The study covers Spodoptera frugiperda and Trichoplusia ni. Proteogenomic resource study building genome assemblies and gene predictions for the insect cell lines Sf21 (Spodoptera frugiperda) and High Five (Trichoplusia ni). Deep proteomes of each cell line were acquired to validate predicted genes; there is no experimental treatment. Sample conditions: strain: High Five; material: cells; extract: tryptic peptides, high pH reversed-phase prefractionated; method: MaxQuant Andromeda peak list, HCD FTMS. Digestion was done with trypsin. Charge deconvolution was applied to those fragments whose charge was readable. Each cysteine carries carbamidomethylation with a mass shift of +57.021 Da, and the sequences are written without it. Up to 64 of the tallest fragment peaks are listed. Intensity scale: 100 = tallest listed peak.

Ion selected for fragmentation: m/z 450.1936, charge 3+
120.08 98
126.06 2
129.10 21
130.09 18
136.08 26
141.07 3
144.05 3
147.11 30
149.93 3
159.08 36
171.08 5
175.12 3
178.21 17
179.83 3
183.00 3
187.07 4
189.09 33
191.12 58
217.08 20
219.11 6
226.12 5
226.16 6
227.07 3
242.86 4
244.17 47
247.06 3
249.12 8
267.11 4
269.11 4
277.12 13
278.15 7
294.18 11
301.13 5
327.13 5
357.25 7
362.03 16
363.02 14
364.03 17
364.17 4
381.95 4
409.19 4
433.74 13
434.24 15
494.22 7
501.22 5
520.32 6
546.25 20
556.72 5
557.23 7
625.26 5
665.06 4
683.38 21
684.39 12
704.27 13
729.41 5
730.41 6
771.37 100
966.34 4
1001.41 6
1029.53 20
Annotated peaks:
y1 147.11
y2 278.15
y3 409.19
y4 546.25
y6 771.37
y8 1001.41
y8(2+) 501.22
b2 219.11
y1-18 129.10
y1-17 130.09
y9-18(2+) 556.72
a2 191.12
int PQ 226.12
int FE-28 249.12
int FE 277.12
int PQHM 494.22
int PQHMM 625.26
imm F 120.08
Top hit: AFEDDPQHMMK, 99%
Modifications: none
Precursor error: +0.2 ppm
Intensity explained: 48%
Backbone bonds with an ion: 7 of 10
Protein match: Dipeptidyl peptidase 3 (LOC113495042, A0A7E5VMK3)
Position in protein: 179-189
Organism: Trichoplusia ni
Observed mass: 1347.559 Da